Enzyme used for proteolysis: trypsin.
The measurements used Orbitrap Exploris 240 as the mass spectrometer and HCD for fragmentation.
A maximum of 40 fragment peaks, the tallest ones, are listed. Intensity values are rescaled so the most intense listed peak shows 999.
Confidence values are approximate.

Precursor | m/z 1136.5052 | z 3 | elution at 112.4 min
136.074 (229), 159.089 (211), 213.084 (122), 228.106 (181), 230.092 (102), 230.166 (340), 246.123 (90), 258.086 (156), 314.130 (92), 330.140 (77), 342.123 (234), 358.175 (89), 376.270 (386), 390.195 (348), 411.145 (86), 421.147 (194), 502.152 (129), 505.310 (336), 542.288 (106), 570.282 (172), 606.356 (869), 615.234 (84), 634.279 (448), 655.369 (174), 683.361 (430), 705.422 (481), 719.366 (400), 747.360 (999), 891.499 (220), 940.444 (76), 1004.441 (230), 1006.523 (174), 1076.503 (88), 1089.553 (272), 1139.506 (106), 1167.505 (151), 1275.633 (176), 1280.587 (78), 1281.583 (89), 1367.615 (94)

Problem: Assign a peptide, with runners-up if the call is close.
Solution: [+229.1629]-C[+57.0215]PM[+15.9949]IPC[+57.0215]YISSPDEC[+57.0215]LWM[+15.9949]DWVTEK[+229.1629]
Posterior probability: 0.99

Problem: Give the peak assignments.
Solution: imm(Y) = 136.074 | imm(W) = 159.089 | PD internal = 213.084 | PC[+57.0215]-CO internal = 230.092 | whole tag = 230.166 | PC[+57.0215] internal = 258.086 | PDE internal = 342.123 | PM[+15.9949]I internal = 358.175 | y1 = 376.270 | b1 = 390.195 | PC[+57.0215]Y internal = 421.147 | PDEC[+57.0215] internal = 502.152 | y2 = 505.310 | b3-CH4SO = 570.282 | y3 = 606.356 | PDEC[+57.0215]L internal = 615.234 | b3 = 634.279 | b4-CH4SO = 683.361 | y4 = 705.422 | a4 = 719.366 | b4 = 747.360 | y5 = 891.499 | b6-CH4SO = 940.444 | b6 = 1004.441 | y6 = 1006.523 | y7-CH4SO = 1089.553 | a7 = 1139.506 | b7 = 1167.505 | y8-CH4SO = 1275.633 | b8 = 1280.587 | b8 13C = 1281.583 | b9 = 1367.615

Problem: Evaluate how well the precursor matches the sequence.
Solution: Error in ppm: -15.3 (calculated m/z 1136.5225).

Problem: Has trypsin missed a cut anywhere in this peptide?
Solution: None present.

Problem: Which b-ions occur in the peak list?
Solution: b1, b3, b4, b6, b7, b8 and b9.